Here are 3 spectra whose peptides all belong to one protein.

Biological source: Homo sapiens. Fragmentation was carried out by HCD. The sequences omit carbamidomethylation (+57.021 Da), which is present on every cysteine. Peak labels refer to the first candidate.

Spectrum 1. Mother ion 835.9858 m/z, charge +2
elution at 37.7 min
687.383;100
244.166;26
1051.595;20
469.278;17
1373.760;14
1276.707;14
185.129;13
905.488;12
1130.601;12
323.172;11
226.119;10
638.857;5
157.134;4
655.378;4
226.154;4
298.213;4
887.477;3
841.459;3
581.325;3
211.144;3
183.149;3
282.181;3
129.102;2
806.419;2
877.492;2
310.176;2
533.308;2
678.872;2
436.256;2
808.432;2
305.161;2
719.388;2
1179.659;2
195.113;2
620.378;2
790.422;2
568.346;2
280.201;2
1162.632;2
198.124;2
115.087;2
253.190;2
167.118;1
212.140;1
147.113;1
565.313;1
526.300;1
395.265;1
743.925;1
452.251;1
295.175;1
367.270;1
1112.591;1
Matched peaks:
- y_1, 147.113
- y_2, 244.166
- y_4, 469.278
- y_5, 568.346
- y_6, 655.378
- y_7, 841.459
- y_9, 1051.595
- y_9²⁺, 526.300
- y_10, 1179.659
- y_11, 1276.707
- y_11²⁺, 638.857
- y_12, 1373.760
- y_12²⁺, 687.383
- y_13²⁺, 743.925
- b_2, 185.129
- b_3, 298.213
- b_4, 395.265
- b_6, 620.378
- y_1-H2O, 129.102
- y_2-H2O, 226.154
- y_4-NH3, 452.251
- y_10-NH3, 1162.632
- y_10-H2O²⁺, 581.325
- y_12-NH3²⁺, 678.872
- b_2-H2O, 167.118
- b_3-H2O, 280.201
- a_2, 157.134
- a_4, 367.270
- internal LP-CO, 183.149
- internal PP, 195.113
- internal PQ-CO, 198.124
- internal LP, 211.144
- internal PQ, 226.119
- internal ALP, 282.181
- internal PPQ, 323.172
- internal LPPQ, 436.256
- internal PPQPL, 533.308
- internal PPQPLW, 719.388
Rank 1: LALPPQPLWSVPQPK (99%)

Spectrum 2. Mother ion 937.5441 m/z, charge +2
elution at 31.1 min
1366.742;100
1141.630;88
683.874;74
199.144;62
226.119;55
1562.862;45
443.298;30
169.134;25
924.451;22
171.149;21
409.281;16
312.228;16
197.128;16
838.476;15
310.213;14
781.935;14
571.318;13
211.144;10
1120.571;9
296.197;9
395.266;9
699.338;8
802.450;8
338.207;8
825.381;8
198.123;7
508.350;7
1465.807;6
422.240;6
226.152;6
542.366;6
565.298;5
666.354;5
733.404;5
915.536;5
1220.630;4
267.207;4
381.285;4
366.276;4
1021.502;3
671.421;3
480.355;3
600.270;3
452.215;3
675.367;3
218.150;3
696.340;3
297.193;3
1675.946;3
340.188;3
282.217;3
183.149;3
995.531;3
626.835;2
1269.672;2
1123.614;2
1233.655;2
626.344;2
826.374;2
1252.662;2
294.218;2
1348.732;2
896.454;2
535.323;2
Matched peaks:
- y_2, 218.150
- y_4, 443.298
- y_5, 542.366
- y_7, 802.450
- y_8, 915.536
- y_10, 1141.630
- y_10²⁺, 571.318
- y_12, 1366.742
- y_12²⁺, 683.874
- y_13, 1465.807
- y_13²⁺, 733.404
- y_14, 1562.862
- y_14²⁺, 781.935
- y_15, 1675.946
- y_15²⁺, 838.476
- b_2, 199.144
- b_3, 312.228
- b_4, 409.281
- b_5, 508.350
- y_10-H2O, 1123.614
- y_11-NH3, 1252.662
- y_11-H2O²⁺, 626.344
- y_11-NH3²⁺, 626.835
- y_12-H2O, 1348.732
- y_12-NH3²⁺, 675.367
- b_3-H2O, 294.218
- a_2, 171.149
- a_4, 381.285
- a_5, 480.355
- internal PV-CO, 169.134
- internal LP-CO, 183.149
- internal PV, 197.128
- internal PQ-CO, 198.123
- internal LP, 211.144
- internal PQ, 226.119
- internal PKA, 297.193
- internal VLP, 310.213
- internal PEI, 340.188
- internal PVPQ, 422.240
- internal PQPE, 452.215
- internal PQPEI, 565.298
- internal PEIME, 600.270
- internal PQPEIM, 696.340
- internal PEIMEV, 699.338
Rank 1: VVLPVPQPEIMEVPKAK (99%)

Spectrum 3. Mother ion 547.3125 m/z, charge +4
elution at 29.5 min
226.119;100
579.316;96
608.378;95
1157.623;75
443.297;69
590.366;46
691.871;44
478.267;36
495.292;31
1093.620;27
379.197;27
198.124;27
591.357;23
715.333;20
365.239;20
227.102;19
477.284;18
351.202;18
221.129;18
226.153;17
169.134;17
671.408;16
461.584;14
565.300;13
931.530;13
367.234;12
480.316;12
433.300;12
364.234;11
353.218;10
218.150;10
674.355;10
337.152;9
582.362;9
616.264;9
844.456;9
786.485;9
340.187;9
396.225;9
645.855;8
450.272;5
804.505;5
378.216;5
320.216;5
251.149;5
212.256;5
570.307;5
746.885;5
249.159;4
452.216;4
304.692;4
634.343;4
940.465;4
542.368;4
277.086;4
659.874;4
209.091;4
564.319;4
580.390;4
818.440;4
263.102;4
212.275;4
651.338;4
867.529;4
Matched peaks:
- y_2, 218.150
- y_4, 443.297
- y_5, 542.368
- y_6, 671.408
- y_7, 818.440
- y_8, 931.530
- y_10, 1157.623
- y_10²⁺, 579.316
- y_12²⁺, 691.871
- y_12³⁺, 461.584
- b_2, 226.119
- b_4, 396.225
- b_5, 495.292
- b_6, 608.378
- b_8, 804.505
- y_8-CH4SO, 867.529
- y_10-H2O²⁺, 570.307
- y_11-H2O²⁺, 634.343
- y_12-CH4SO²⁺, 659.874
- b_2-NH3, 209.091
- b_4-H2O, 378.216
- b_4-NH3, 379.197
- b_5-H2O, 477.284
- b_5-NH3, 478.267
- b_6-H2O, 590.366
- b_8-H2O, 786.485
- a_2, 198.124
- precursor²⁺, 1093.620
- internal PK, 226.153
- internal PE, 227.102
- internal M[+15.9949]E, 277.086
- internal PEI, 340.187
- internal PAVV, 367.234
- internal PQPE, 452.216
- internal PAVVL, 480.316
- internal PQPEI, 565.300
- internal PEIM[+15.9949]E, 616.264
- internal PEIM[+15.9949]EV, 715.333
Rank 1: QPAVVLPVPQPEIM[+15.9949]EVPKAK (99%)

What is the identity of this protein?
Beta-casein (CSN2, P05814).

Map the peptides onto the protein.
QPAVVLPVPQPEIMEVPKAK (86-105), VVLPVPQPEIMEVPKAK (89-105), LALPPQPLWSVPQPK (161-175).

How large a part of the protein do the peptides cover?
The protein has 226 residues and they cover 35 of them (15%).